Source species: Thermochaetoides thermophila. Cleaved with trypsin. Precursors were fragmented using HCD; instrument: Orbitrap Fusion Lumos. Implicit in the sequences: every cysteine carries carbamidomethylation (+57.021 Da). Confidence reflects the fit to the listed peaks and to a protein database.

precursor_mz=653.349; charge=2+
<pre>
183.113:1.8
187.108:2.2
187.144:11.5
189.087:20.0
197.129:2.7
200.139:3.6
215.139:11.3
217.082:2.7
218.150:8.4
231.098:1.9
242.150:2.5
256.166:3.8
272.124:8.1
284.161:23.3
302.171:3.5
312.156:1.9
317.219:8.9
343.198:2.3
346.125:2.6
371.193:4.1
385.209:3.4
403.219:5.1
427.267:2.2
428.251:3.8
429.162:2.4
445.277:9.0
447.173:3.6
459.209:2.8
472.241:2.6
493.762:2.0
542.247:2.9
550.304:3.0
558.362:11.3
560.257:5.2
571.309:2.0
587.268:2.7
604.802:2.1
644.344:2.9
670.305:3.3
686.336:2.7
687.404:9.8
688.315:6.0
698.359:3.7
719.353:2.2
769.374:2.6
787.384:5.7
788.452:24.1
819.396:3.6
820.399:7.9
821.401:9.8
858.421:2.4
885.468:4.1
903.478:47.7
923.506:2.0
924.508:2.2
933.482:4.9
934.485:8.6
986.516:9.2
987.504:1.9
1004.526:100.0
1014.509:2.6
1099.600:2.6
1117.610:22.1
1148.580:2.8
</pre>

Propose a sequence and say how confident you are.
STITDTELQVAK (confidence 0.99)

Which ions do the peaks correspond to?
y2+ at 218.150; y3+ at 317.219; y4+ at 445.277; y5+ at 558.362; y6+ at 687.404; y7+ at 788.452; y8+ at 903.478; y9+ at 1004.526; y10+ at 1117.610; b2+ at 189.087; b3+ at 302.171; b4+ at 403.219; y2-H2O+ at 200.139; y4-H2O+ at 427.267; y4-NH3+ at 428.251; y8-H2O+ at 885.468; y9-H2O+ at 986.516; y9-NH3+ at 987.504; y9-H2O++ at 493.762; y10-H2O+ at 1099.600; y10-H2O++ at 550.304; b3-H2O+ at 284.161; b4-H2O+ at 385.209; precursor-H2O++ at 644.344; internal TI-CO at 187.144; internal TI-H2O at 197.129; internal TI at 215.139; internal TD at 217.082; internal TE at 231.098; internal LQ at 242.150; internal DTE at 346.125; internal ELQ at 371.193; internal TDTE at 447.173; internal DTEL at 459.209; internal TELQ at 472.241

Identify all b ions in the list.
b2, b3 and b4.